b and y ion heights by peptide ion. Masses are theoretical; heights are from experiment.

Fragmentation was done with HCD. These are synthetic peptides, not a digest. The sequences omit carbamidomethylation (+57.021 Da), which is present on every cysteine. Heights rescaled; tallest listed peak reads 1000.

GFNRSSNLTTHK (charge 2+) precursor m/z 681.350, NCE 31
#1 mass = 147.113 | I = 307 | annotation = y1+
#2 mass = 205.097 | I = 53 | annotation = b2+
#3 mass = 284.172 | I = 786 | annotation = y2+
#4 mass = 385.219 | I = 277 | annotation = y3+
#5 mass = 475.241 | I = 114 | annotation = b4+
#6 mass = 486.267 | I = 133 | annotation = y4+
#7 mass = 608.297 | I = 372 | annotation = b11++
#8 mass = 649.305 | I = 177 | annotation = b6+
#9 mass = 763.348 | I = 130 | annotation = b7+
#10 mass = 876.432 | I = 287 | annotation = b8+
#11 mass = 887.458 | I = 105 | annotation = y8+
#12 mass = 977.480 | I = 465 | annotation = b9+
#13 mass = 1078.528 | I = 1000 | annotation = b10+
#14 mass = 1215.587 | I = 181 | annotation = b11+

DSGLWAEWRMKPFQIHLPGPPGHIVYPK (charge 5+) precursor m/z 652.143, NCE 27
#1 mass = 147.113 | I = 72 | annotation = y1+
#2 mass = 203.066 | I = 328 | annotation = b2+
#3 mass = 244.166 | I = 273 | annotation = y2+
#4 mass = 260.088 | I = 347 | annotation = b3+
#5 mass = 373.172 | I = 248 | annotation = b4+
#6 mass = 378.724 | I = 73 | annotation = y6++
#7 mass = 387.885 | I = 117 | annotation = y11+++
#8 mass = 407.229 | I = 89 | annotation = y3+
#9 mass = 407.235 | I = 89 | annotation = y7++
#10 mass = 425.580 | I = 27 | annotation = y12+++
#11 mass = 455.761 | I = 34 | annotation = y8++
#12 mass = 471.266 | I = 32 | annotation = y13+++
#13 mass = 504.287 | I = 291 | annotation = y9++
#14 mass = 506.297 | I = 117 | annotation = y4+
#15 mass = 508.961 | I = 18 | annotation = y14+++
#16 mass = 532.798 | I = 73 | annotation = y10++
#17 mass = 551.259 | I = 160 | annotation = b9++
#18 mass = 551.647 | I = 12 | annotation = y15+++
#19 mass = 559.251 | I = 75 | annotation = b5+
#20 mass = 581.324 | I = 1000 | annotation = y11++
#21 mass = 619.381 | I = 86 | annotation = y5+
#22 mass = 630.288 | I = 23 | annotation = b6+
#23 mass = 633.021 | I = 131 | annotation = y17+++
#24 mass = 637.866 | I = 118 | annotation = y12++
#25 mass = 661.661 | I = 158 | annotation = b16+++
#26 mass = 699.356 | I = 124 | annotation = b17+++
#27 mass = 706.396 | I = 39 | annotation = y13++
#28 mass = 771.433 | I = 29 | annotation = y20+++
#29 mass = 815.416 | I = 25 | annotation = b21+++
#30 mass = 834.423 | I = 46 | annotation = b22+++
#31 mass = 900.501 | I = 51 | annotation = y16++
#32 mass = 910.515 | I = 87 | annotation = y8+
#33 mass = 949.028 | I = 43 | annotation = y17++
#34 mass = 991.988 | I = 33 | annotation = b16++
#35 mass = 1101.511 | I = 24 | annotation = b9+
#36 mass = 1161.641 | I = 74 | annotation = y11+

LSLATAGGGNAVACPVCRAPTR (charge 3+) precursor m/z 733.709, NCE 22
#1 mass = 175.119 | I = 2 | annotation = y1+
#2 mass = 201.123 | I = 76 | annotation = b2+
#3 mass = 314.207 | I = 70 | annotation = b3+
#4 mass = 385.245 | I = 125 | annotation = b4+
#5 mass = 478.758 | I = 12 | annotation = y8++
#6 mass = 486.292 | I = 47 | annotation = b5+
#7 mass = 557.329 | I = 76 | annotation = b6+
#8 mass = 558.774 | I = 12 | annotation = y9++
#9 mass = 594.292 | I = 36 | annotation = y10++
#10 mass = 614.351 | I = 17 | annotation = b7+
#11 mass = 643.826 | I = 25 | annotation = y11++
#12 mass = 671.372 | I = 9 | annotation = b8+
#13 mass = 679.345 | I = 21 | annotation = y12++
#14 mass = 736.366 | I = 27 | annotation = y13++
#15 mass = 764.877 | I = 81 | annotation = y14++
#16 mass = 793.388 | I = 216 | annotation = y15++
#17 mass = 821.899 | I = 1000 | annotation = y16++
#18 mass = 842.437 | I = 3 | annotation = b10+
#19 mass = 857.417 | I = 609 | annotation = y17++
#20 mass = 907.941 | I = 729 | annotation = y18++
#21 mass = 913.474 | I = 6 | annotation = b11+
#22 mass = 943.460 | I = 351 | annotation = y19++
#23 mass = 1000.002 | I = 78 | annotation = y20++
#24 mass = 1012.542 | I = 2 | annotation = b12+
#25 mass = 1043.518 | I = 40 | annotation = y21++

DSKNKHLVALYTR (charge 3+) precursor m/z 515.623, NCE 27
#1 mass = 175.119 | I = 102 | annotation = y1+
#2 mass = 203.066 | I = 47 | annotation = b2+
#3 mass = 276.167 | I = 33 | annotation = y2+
#4 mass = 331.161 | I = 25 | annotation = b3+
#5 mass = 355.683 | I = 115 | annotation = b6++
#6 mass = 412.225 | I = 596 | annotation = b7++
#7 mass = 439.230 | I = 211 | annotation = y3+
#8 mass = 445.204 | I = 30 | annotation = b4+
#9 mass = 461.759 | I = 629 | annotation = b8++
#10 mass = 486.785 | I = 210 | annotation = y8++
#11 mass = 497.277 | I = 245 | annotation = b9++
#12 mass = 550.832 | I = 45 | annotation = y9++
#13 mass = 552.314 | I = 323 | annotation = y4+
#14 mass = 553.819 | I = 103 | annotation = b10++
#15 mass = 573.299 | I = 94 | annotation = b5+
#16 mass = 607.854 | I = 184 | annotation = y10++
#17 mass = 623.351 | I = 1000 | annotation = y5+
#18 mass = 635.351 | I = 32 | annotation = b11++
#19 mass = 671.901 | I = 125 | annotation = y11++
#20 mass = 710.358 | I = 28 | annotation = b6+
#21 mass = 722.420 | I = 580 | annotation = y6+
#22 mass = 835.504 | I = 196 | annotation = y7+
#23 mass = 972.562 | I = 29 | annotation = y8+

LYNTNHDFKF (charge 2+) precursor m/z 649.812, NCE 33
#1 mass = 166.086 | I = 781 | annotation = y1+
#2 mass = 277.155 | I = 652 | annotation = b2+
#3 mass = 294.181 | I = 417 | annotation = y2+
#4 mass = 391.198 | I = 174 | annotation = b3+
#5 mass = 441.250 | I = 258 | annotation = y3+
#6 mass = 556.277 | I = 147 | annotation = y4+
#7 mass = 567.272 | I = 364 | annotation = b9++
#8 mass = 593.270 | I = 349 | annotation = y9++
#9 mass = 693.336 | I = 298 | annotation = y5+
#10 mass = 743.347 | I = 260 | annotation = b6+
#11 mass = 807.378 | I = 191 | annotation = y6+
#12 mass = 858.374 | I = 762 | annotation = b7+
#13 mass = 908.426 | I = 350 | annotation = y7+
#14 mass = 1005.442 | I = 602 | annotation = b8+
#15 mass = 1022.469 | I = 1000 | annotation = y8+
#16 mass = 1185.532 | I = 165 | annotation = y9+